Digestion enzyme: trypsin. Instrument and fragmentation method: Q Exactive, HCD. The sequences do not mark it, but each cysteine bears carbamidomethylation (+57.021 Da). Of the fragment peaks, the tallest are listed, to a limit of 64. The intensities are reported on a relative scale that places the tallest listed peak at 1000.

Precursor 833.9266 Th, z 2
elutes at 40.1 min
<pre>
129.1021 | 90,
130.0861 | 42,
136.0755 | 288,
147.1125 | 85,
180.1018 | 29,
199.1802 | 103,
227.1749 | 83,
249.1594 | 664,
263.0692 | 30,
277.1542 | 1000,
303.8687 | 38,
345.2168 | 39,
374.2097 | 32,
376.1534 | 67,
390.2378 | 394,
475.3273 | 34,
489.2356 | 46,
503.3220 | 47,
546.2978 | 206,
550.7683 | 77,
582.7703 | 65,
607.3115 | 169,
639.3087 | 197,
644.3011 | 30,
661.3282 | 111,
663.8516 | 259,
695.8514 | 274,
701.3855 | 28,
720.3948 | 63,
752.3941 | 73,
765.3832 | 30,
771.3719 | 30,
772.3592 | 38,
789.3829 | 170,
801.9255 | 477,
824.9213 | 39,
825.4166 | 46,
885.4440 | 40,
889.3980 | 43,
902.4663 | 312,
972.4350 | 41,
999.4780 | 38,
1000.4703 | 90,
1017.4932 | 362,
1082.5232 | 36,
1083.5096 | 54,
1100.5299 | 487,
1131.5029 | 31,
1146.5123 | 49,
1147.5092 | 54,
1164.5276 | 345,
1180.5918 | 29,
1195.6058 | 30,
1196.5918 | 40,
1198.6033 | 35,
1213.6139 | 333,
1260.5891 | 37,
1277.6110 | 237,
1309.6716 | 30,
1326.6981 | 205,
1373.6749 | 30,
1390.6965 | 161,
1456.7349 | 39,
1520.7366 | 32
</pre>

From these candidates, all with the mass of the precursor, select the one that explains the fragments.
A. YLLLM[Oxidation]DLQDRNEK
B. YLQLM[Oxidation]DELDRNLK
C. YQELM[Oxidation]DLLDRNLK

A.

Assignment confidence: 0.99
Assigned peaks:
129.1021  y1-18
130.0861  y1-17
136.0755  Y immonium
147.1125  y1
199.1802  int. LL-28
227.1749  int. LL
249.1594  a2
263.0692  int. M[Oxidation]D
277.1542  b2
374.2097  int. LLM[Oxidation]
376.1534  int. LM[Oxidation]D
390.2378  b3
475.3273  a4
489.2356  int. LLM[Oxidation]D
503.3220  b4
546.2978  y4
550.7683  y9-64^2
582.7703  y9^2
607.3115  y10-64^2
639.3087  y10^2
644.3011  y5-17
661.3282  y5
663.8516  y11-64^2
695.8514  y11^2
701.3855  b6-64
720.3948  y12-64^2
752.3941  y12^2
765.3832  b6
771.3719  y6-18
772.3592  y6-17
789.3829  y6
801.9255  precursor-64^2
824.9213  precursor-18^2
825.4166  precursor-17^2
885.4440  y7-17
902.4663  y7
999.4780  y8-18
1000.4703  y8-17
1017.4932  y8
1100.5299  y9-64
1146.5123  y9-18
1147.5092  y9-17
1164.5276  y9
1213.6139  y10-64
1260.5891  y10-17
1277.6110  y10
1326.6981  y11-64
1373.6749  b11-18
1390.6965  y11
1456.7349  b12-64
1520.7366  b12